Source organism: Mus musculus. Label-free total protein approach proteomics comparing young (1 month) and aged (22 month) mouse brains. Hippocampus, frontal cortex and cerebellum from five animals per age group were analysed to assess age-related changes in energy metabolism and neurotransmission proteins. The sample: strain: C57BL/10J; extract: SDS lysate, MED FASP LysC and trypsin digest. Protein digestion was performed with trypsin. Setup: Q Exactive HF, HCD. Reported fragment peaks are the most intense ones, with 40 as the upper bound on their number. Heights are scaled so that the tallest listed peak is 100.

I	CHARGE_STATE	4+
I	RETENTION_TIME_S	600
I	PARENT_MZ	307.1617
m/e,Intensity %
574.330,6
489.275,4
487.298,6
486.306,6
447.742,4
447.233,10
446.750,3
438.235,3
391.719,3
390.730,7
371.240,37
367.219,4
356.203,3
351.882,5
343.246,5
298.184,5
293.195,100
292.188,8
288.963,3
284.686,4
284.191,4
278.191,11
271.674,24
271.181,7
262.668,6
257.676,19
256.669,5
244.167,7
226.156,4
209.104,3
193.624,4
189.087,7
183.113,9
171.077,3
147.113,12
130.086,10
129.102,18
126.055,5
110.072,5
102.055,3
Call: SEVQAHSPSRK (fairly confident, 90%)
Mods: none; Calculated mass: 1224.6211 Da; Error: -2.8 ppm; Share of listed intensity explained: 20%; Bond coverage: 4 of 10; Source protein: Microtubule-associated protein 2 (Map2, P20357); Order not fixed by the main ion series: S1-Q4, A5-H6, P8-R10
Peak annotations: 102.055 is E immonium; 110.072 is H immonium; 129.102 is y1-H2O; 130.086 is y1-NH3; 147.113 is y1; 189.087 is a2; 391.719 is y7 2+; 447.233 is y8-NH3 2+; 487.298 is y4; 574.330 is y5